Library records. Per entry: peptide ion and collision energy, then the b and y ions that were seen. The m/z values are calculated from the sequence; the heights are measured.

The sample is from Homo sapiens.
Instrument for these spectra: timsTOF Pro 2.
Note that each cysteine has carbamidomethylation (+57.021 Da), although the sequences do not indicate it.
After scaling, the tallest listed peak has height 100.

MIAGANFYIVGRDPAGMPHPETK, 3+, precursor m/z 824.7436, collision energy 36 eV
m=1114.549 i=100 "y21^2+"; m=474.256 i=45 "y4"; m=1015.002 i=31 "y18^2+"; m=1633.816 i=31 "b16"
m=316.169 i=30 "b3"; m=708.367 i=28 "y6"; m=884.446 i=24 "y16^2+"; m=245.132 i=24 "b2"
m=999.987 i=20 "b19^2+"; m=705.339 i=18 "b7"; m=696.838 i=15 "y13^2+"; m=746.372 i=15 "y14^2+"
m=532.763 i=15 "y10^2+"; m=373.190 i=13 "b4"; m=1080.555 i=13 "b10"; m=248.160 i=13 "y2"
m=1050.520 i=13 "y19^2+"; m=668.327 i=12 "y12^2+"; m=1064.519 i=12 "y10"; m=611.315 i=12 "y5"
m=896.429 i=12 "y8"; m=957.980 i=9 "y17^2+"; m=967.467 i=9 "y9"; m=802.914 i=6 "y15^2+"
m=868.402 i=5 "b8"; m=1079.031 i=4 "y20^2+"; m=1171.092 i=4 "y22^2+"

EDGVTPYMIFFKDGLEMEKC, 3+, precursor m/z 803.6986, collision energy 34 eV
m=1006.455 i=100 "b9"; m=1004.964 i=89 "y16^2+"; m=702.320 i=65 "y11^2+"; m=954.441 i=62 "y15^2+"
m=401.167 i=55 "b4"; m=302.098 i=54 "b3"; m=555.252 i=49 "y9^2+"; m=1140.523 i=49 "y19^2+"
m=1256.565 i=46 "y10"; m=567.227 i=32 "y4"; m=696.269 i=26 "y5"; m=1083.009 i=26 "y18^2+"
m=502.214 i=13 "b5"; m=981.402 i=12 "y8"; m=1300.592 i=12 "b11"

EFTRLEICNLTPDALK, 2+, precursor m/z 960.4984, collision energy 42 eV
m=543.314 i=100 "y5"; m=1377.683 i=62 "b11"; m=1163.551 i=52 "b9"; m=1144.603 i=48 "y10"
m=776.394 i=44 "b6"; m=1031.519 i=42 "y9"; m=1589.763 i=38 "b13"; m=644.361 i=28 "y6"
m=534.267 i=27 "b4"; m=331.234 i=26 "y3"; m=1276.635 i=26 "b10"; m=446.261 i=12 "y4"

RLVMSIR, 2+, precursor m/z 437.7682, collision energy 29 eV
m=500.301 i=100 "b4"; m=718.428 i=65 "y6"; m=506.276 i=55 "y4"; m=587.333 i=49 "b5"
m=369.261 i=38 "b3"; m=605.344 i=29 "y5"; m=375.235 i=12 "y3"; m=700.417 i=12 "b6"

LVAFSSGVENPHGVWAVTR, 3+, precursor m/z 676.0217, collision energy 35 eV
m=1022.553 i=100 "y9"; m=907.453 i=76 "y17^2+"; m=1364.707 i=73 "y12"; m=511.780 i=67 "y9^2+"
m=788.441 i=64 "y7"; m=754.884 i=59 "y14^2+"; m=1265.639 i=55 "y11"; m=1136.596 i=53 "y10"
m=925.500 i=49 "y8"; m=798.400 i=46 "y15^2+"; m=711.368 i=45 "y13^2+"; m=213.160 i=42 "b2"
m=375.235 i=37 "y3"; m=633.323 i=36 "y11^2+"; m=1421.728 i=36 "y13"; m=871.934 i=28 "y16^2+"
m=284.197 i=27 "b3"; m=276.167 i=25 "y2"; m=463.254 i=24 "y8^2+"; m=632.352 i=23 "y5"
m=890.462 i=23 "b9"; m=446.272 i=11 "y4"; m=682.857 i=10 "y12^2+"; m=731.420 i=10 "y6"

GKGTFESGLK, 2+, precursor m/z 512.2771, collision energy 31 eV
m=533.293 i=100 "y5"; m=680.361 i=90 "y6"; m=781.409 i=53 "y7"; m=764.357 i=49 "b8"
m=404.250 i=22 "y4"; m=838.430 i=20 "y8"

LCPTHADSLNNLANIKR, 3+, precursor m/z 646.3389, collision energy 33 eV
m=601.378 i=100 "y5"; m=832.447 i=48 "y15^2+"; m=1223.547 i=38 "b11"; m=498.234 i=37 "b9^2+"
m=530.341 i=35 "y4"; m=882.377 i=35 "b8"; m=416.298 i=33 "y3"; m=942.548 i=29 "y8"
m=555.256 i=27 "b10^2+"; m=733.397 i=25 "y13^2+"; m=714.462 i=18 "y6"; m=664.868 i=10 "y12^2+"
m=274.122 i=9 "b2"; m=680.318 i=9 "b6"; m=995.461 i=9 "b9"; m=1257.691 i=9 "y11"

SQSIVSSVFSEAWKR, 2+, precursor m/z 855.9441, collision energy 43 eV
m=1196.606 i=100 "y10"; m=1022.542 i=72 "y8"; m=1295.674 i=65 "y11"; m=689.373 i=54 "y5"
m=303.214 i=47 "y2"; m=303.130 i=44 "b3"; m=489.293 i=41 "y3"; m=560.330 i=36 "y4"
m=1109.574 i=35 "y9"; m=1408.758 i=23 "y12"; m=416.214 i=22 "b4"; m=923.473 i=20 "y7"
m=515.282 i=11 "b5"; m=776.405 i=11 "y6"; m=1495.790 i=11 "y13"; m=1022.515 i=10 "b10"
m=602.314 i=9 "b6"

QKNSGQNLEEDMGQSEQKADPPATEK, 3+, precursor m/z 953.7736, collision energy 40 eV
m=1302.080 i=100 "y24^2+"; m=371.204 i=97 "b3"; m=642.346 i=87 "y6"; m=1243.555 i=70 "b11"
m=1109.487 i=59 "b20^2+"; m=1016.455 i=46 "b18^2+"; m=1245.058 i=43 "y23^2+"; m=622.281 i=40 "b11^2+"
m=377.203 i=31 "y3"; m=1201.542 i=29 "y22^2+"; m=743.363 i=14 "y14^2+"

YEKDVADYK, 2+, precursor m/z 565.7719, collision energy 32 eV
m=310.176 i=100 "y2"; m=293.113 i=74 "b2"; m=536.235 i=67 "b4"; m=421.208 i=64 "b3"
m=595.309 i=47 "y5"; m=821.368 i=41 "b7"; m=838.430 i=41 "y7"; m=706.341 i=33 "b6"
m=425.203 i=30 "y3"; m=496.240 i=30 "y4"; m=710.336 i=24 "y6"; m=967.473 i=18 "y8"
m=635.304 i=8 "b5"

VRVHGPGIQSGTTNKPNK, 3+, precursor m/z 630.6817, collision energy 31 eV
m=486.303 i=100 "y4"; m=473.751 i=65 "y9^2+"; m=859.463 i=63 "y8"; m=352.204 i=56 "b7^2+"
m=701.394 i=51 "y6"; m=537.781 i=50 "y10^2+"; m=408.746 i=50 "b8^2+"; m=492.304 i=47 "b4"
m=946.495 i=45 "y9"; m=472.775 i=37 "b9^2+"; m=549.326 i=37 "b5"; m=600.346 i=35 "y5"
m=817.934 i=31 "y16^2+"; m=703.400 i=27 "b7"; m=516.291 i=24 "b10^2+"; m=702.871 i=13 "b14^2+"
m=355.245 i=11 "b3"; m=1074.554 i=10 "y10"

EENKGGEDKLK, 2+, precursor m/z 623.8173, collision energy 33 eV
m=746.404 i=100 "y7"; m=859.343 i=53 "b8"; m=988.542 i=36 "y9"; m=501.230 i=29 "b4"
m=689.383 i=29 "y6"; m=632.361 i=26 "y5"

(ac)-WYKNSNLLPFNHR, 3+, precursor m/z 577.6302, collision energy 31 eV
m=670.342 i=100 "y5"; m=312.178 i=86 "y2"; m=653.335 i=78 "b10^2+"; m=948.457 i=66 "b7"
m=579.801 i=59 "b9^2+"; m=392.217 i=58 "y6^2+"; m=606.318 i=53 "y10^2+"; m=335.675 i=45 "y5^2+"
m=573.289 i=30 "y4"

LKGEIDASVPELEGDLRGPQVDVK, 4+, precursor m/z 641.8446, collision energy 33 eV
m=457.253 i=100 "b9^2+"; m=875.970 i=80 "y16^2+"; m=1139.594 i=79 "b11"; m=727.398 i=77 "b7"
m=563.814 i=73 "y10^2+"; m=713.388 i=70 "y13^2+"; m=1183.643 i=66 "y11"; m=506.301 i=65 "y9^2+"
m=449.759 i=62 "y8^2+"; m=592.325 i=60 "y11^2+"; m=460.277 i=55 "y4"; m=913.499 i=52 "b9"
m=626.843 i=51 "b12^2+"; m=1011.595 i=50 "y9"; m=742.409 i=36 "y7"; m=246.181 i=35 "y2"
m=361.208 i=35 "y3"; m=777.910 i=34 "y14^2+"; m=685.388 i=32 "y6"; m=428.250 i=27 "b4"
m=656.846 i=27 "y12^2+"; m=541.334 i=26 "b5"; m=364.203 i=12 "b7^2+"; m=814.430 i=12 "b8"
m=826.436 i=12 "y15^2+"; m=1312.686 i=12 "y12"